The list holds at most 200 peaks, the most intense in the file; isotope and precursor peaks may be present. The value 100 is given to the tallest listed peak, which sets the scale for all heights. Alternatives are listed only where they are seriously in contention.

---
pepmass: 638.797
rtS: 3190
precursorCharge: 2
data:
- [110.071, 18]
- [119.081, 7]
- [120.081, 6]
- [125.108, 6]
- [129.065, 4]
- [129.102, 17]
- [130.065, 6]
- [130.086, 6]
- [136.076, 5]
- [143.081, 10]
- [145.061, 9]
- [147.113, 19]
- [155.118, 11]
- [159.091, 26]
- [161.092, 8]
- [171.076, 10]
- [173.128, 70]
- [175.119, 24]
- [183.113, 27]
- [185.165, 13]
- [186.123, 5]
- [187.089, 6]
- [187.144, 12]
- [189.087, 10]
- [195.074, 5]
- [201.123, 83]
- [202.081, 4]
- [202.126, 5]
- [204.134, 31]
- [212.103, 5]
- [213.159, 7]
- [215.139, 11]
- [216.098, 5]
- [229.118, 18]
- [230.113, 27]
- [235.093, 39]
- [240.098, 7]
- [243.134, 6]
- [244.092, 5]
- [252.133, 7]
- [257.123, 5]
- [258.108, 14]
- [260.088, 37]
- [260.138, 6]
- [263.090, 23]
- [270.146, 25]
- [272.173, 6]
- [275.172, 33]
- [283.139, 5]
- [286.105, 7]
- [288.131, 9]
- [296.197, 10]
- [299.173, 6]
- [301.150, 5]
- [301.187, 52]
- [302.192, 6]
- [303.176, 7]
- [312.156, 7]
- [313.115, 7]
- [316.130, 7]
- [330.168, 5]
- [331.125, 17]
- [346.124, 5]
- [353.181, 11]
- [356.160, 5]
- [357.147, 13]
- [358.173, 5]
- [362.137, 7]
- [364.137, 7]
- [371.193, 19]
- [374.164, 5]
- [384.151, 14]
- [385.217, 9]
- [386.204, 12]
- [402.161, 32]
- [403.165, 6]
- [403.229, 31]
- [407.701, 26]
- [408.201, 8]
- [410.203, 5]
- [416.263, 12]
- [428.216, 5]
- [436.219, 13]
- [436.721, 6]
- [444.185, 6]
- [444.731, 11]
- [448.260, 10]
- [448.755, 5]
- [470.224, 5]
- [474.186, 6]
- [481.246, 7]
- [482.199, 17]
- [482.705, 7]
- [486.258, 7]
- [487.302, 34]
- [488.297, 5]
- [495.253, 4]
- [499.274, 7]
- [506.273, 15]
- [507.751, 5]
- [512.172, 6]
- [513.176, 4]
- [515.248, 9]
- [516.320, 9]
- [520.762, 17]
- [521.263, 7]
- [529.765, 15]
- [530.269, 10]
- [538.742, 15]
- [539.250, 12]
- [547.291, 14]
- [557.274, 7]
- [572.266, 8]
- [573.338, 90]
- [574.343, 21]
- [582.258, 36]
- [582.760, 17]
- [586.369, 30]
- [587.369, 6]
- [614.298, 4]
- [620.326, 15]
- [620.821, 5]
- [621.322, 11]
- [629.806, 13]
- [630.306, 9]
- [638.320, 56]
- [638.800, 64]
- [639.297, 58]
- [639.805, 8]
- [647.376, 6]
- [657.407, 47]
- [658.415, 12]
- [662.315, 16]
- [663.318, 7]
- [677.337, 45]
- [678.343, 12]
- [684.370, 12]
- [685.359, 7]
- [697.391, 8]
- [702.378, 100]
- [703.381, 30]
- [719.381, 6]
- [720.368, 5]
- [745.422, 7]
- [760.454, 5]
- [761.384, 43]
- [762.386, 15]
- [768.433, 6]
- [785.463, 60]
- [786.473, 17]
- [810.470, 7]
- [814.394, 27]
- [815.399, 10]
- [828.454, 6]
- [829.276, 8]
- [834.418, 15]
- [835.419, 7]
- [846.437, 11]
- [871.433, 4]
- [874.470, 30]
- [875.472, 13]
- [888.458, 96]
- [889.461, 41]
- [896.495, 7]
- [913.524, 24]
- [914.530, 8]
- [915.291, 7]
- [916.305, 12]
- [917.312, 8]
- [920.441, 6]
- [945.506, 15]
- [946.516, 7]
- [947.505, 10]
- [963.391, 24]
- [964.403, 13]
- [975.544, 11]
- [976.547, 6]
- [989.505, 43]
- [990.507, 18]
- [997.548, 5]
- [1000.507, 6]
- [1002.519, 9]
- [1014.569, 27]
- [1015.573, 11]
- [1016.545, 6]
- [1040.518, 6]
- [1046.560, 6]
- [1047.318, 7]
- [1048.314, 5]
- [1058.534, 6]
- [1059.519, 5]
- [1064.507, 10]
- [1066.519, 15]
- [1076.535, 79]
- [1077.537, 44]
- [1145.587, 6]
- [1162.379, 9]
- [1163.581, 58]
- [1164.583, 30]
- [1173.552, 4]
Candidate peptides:
1) ISLC[Methylthio]HGNPSFR, highly likely
Monoisotopic mass: 1275.5852 Da
Share of listed intensity explained: 20%
Bonds covered: 7 of 10
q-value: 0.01
From protein: C3 and PZP-like, alpha-2-macroglobulin domain containing 8 (Mug6, A0A8I6AG69)
Organism: Rattus norvegicus
Order not shown by the fragments: G6-N7, P8-F10
Peak identities:
m/z 110.071: H immonium
m/z 120.081: F immonium
m/z 173.128: a2
m/z 175.119: y1
m/z 183.113: b2-H2O
m/z 201.123: b2
m/z 202.126: b2 isotope
m/z 296.197: b3-H2O
m/z 330.168: y6-H2O^2+
m/z 356.160: int. GNPS
m/z 407.701: y7^2+
m/z 408.201: y7^2+ isotope
m/z 482.199: y8^2+
m/z 482.705: y8^2+ isotope
m/z 506.273: y4
m/z 538.742: y9^2+
m/z 582.258: y10^2+
m/z 582.760: y10^2+ isotope
m/z 638.800: parent^2+
m/z 639.297: parent^2+ isotope
m/z 677.337: y6
m/z 678.343: y6 isotope
m/z 814.394: y7
m/z 815.399: y7 isotope
m/z 963.391: y8
m/z 964.403: y8 isotope
Another precursor seems to contribute: NSVSQISVLSGGK (2+), giving y1 147.113, b2 202.081, y2 204.134, b3 301.150, y7 647.376, y8 760.454, y10 975.544

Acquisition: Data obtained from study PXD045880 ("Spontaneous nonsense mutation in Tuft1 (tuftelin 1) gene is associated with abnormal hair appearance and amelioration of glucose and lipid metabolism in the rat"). Material from Rattus norvegicus was analysed. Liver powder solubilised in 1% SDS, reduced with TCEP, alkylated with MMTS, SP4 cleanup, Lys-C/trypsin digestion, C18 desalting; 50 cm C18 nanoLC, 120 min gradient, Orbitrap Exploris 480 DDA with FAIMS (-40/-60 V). Sample details: strain: BXH6 recombinant inbred; material: liver; genotype: wild type. Proteins were digested with trypsin. MS2 spectra: HCD, acquired on Orbitrap Exploris 480.